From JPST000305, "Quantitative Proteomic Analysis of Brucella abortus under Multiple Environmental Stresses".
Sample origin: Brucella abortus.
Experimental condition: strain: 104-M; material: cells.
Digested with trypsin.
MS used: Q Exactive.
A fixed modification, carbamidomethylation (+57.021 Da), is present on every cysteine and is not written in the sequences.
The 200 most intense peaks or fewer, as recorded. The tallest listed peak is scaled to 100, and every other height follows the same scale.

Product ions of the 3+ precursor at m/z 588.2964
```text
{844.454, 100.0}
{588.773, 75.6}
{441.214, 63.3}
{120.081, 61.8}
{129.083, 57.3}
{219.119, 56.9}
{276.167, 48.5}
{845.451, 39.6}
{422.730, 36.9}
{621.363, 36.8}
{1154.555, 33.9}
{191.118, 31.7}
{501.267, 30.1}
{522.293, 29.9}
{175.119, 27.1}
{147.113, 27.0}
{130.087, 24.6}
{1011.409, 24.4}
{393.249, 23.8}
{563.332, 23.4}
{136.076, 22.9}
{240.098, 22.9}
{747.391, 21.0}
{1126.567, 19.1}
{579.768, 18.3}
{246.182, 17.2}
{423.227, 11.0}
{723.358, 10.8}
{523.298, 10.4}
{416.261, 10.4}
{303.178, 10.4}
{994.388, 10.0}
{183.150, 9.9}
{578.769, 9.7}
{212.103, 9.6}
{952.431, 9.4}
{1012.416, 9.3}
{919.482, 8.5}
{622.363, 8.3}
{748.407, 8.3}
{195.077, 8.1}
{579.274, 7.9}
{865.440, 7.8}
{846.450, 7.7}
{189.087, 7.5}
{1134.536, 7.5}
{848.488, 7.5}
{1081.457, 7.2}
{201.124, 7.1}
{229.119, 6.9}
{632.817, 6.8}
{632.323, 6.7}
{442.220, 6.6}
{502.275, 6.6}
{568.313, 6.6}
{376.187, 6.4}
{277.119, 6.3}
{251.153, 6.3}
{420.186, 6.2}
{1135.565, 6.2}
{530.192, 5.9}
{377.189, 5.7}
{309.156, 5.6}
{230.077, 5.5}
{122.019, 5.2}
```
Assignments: 120.081 = Imm-F, 136.076 = Imm-Y, 147.113 = y1, 230.077 = int. DGG, 240.098 = b2-H2O, 246.182 = y2, 376.187 = int. VEF, 393.249 = y3, 522.293 = y4, 523.298 = y4 M+1, 621.363 = y5, 622.363 = y5 M+1, 632.323 = y11++, 848.488 = y8, 1011.409 = b9-H2O, 1012.416 = b9-H2O M+1
Proposed peptide: EQELHYDGGLVEFVK, probability 99%
PTMs: none
Molecular formula: C80H119N19O26
Calculated monoisotopic mass: 1761.8574 Da
Precursor error: +5.7 ppm
Species: Brucella abortus
Precursor neutral mass: 1761.867 Da